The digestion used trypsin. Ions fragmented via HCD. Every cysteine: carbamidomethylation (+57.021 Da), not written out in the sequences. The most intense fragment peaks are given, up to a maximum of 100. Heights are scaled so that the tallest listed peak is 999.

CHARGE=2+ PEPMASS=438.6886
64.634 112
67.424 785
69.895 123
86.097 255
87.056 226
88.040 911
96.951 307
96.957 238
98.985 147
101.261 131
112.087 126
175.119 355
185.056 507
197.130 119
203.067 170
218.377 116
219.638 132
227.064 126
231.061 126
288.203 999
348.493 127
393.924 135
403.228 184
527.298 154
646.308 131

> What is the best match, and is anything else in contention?
DDNEDLR - 95%

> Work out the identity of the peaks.
175.12 (y1 +R), 288.20 (y2 +L), 403.23 (y3 +D), 646.31 (y5 +NE), 231.06 (b2 +DD), 88.04 (a1), 203.07 (a2), 86.10 (imm L/I), 87.06 (imm N), 112.09 (imm R-NH3)